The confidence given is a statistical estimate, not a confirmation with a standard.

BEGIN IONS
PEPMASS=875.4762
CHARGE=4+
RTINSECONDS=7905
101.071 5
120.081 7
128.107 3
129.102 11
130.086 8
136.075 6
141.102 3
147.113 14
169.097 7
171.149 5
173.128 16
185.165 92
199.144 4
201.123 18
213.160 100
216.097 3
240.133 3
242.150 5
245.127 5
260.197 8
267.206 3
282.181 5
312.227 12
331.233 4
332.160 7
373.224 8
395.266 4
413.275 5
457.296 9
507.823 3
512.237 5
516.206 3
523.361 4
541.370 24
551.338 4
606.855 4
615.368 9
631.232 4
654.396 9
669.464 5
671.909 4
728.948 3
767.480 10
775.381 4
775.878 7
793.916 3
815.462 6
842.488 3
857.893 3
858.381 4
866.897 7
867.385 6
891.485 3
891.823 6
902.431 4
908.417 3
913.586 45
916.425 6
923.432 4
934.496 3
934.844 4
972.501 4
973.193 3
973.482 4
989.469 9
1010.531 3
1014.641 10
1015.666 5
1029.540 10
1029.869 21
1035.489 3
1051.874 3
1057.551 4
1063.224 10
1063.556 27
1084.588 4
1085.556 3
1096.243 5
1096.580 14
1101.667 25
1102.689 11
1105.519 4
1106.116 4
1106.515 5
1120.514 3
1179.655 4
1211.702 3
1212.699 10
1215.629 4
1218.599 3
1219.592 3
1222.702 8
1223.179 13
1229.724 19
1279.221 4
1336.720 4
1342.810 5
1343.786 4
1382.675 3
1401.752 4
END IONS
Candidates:
1. IVVTGNNEDISFSRPADLDLIQSTPFKPLALK: 99%
Molecular formula: C158H256N40O49; Intensity explained: 75%; Taxon: Mus musculus
Ions assigned: 101.07 imm(Q); 120.08 imm(F); 129.10 y1-18; 130.09 y1-17; 141.10 int PA-28; 147.11 y1; 169.10 int PA; 171.15 int VV-28; 173.13 int VT-28; 185.17 a2; 199.14 int VV; 201.12 int VT; 213.16 b2; 216.10 int QS; 242.15 int IQ; 245.13 int PF; 260.20 y2; 282.18 int PLA; 312.23 b3; 331.23 y3; 373.22 int PFK; 395.27 b4-18; 413.28 b4; 457.30 y8^2+; 507.82 y9^2+; 512.24 int PADLD; 541.37 y5; 551.34 y10^2+; 606.86 y11-17^2+; 615.37 y11^2+; 654.40 int PFKPLA; 669.46 y6; 671.91 y12^2+; 815.46 y22^3+; 891.49 y24^3+; 891.82 y24^3+ M+1; 913.59 y8; 934.50 y25^3+; 1010.53 y27^3+; 1014.64 y9; 1029.54 y28^3+; 1029.87 y28^3+ M+1; 1063.22 y29^3+; 1063.56 y29^3+ M+1; 1096.24 y30^3+; 1096.58 y30^3+ M+1; 1101.67 y10; 1211.70 y11-18; 1212.70 y11-17; 1229.72 y11; 1279.22 y23^2+; 1336.72 y24^2+; 1342.81 y12

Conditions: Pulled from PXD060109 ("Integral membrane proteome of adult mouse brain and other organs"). The sample was sourced from Mus musculus. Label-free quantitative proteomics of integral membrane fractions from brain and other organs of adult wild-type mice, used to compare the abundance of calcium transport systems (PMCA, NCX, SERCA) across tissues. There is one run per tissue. Sample conditions: genotype: wild type; material: lung; extract: integral membrane fraction (carbonate-extracted); time: adult. Enzyme: trypsin.